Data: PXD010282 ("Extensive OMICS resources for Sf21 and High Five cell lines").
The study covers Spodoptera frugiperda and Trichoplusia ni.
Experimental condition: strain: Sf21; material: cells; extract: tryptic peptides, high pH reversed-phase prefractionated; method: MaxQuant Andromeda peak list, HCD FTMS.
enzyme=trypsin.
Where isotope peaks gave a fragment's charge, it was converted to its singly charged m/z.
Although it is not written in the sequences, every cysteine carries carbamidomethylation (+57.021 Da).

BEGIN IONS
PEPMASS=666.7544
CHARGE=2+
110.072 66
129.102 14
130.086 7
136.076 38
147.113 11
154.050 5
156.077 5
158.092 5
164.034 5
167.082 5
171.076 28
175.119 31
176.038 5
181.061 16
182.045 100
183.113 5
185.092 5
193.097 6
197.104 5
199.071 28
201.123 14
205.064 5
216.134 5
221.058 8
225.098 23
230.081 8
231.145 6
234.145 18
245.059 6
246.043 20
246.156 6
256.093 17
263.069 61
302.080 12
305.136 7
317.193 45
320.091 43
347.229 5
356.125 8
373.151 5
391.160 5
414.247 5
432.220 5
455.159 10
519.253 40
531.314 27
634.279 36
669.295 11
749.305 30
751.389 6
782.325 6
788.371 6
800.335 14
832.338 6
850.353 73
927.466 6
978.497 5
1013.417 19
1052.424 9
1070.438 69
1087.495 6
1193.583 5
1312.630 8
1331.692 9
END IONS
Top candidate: DM[+15.9949]GYTDDSDAAR [0.99]
Formula: C51H77N15O25S | Calculated monoisotopic mass: 1331.4936 Da | Precursor error: +0.5 ppm | Backbone bonds with an ion: 10 of 11 | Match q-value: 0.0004 | Precursor neutral mass: 1331.494 Da | Residues the ladder does not order: D1-M2
Matched peaks: 175.119: y1; 246.156: y2; 317.193: y3; 432.220: y4; 519.253: y5; 634.279: y6; 749.305: y7; 850.353: y8; 1013.417: y9; 1070.438: y10; 263.069: b2; 320.091: b3; 158.092: y1-NH3; 832.338: y8-H2O; 1052.424: y10-H2O; 199.071: b2-CH4SO; 245.059: b2-H2O; 256.093: b3-CH4SO; 302.080: b3-H2O; 205.064: internal M[+15.9949]G; 136.076: immonium Y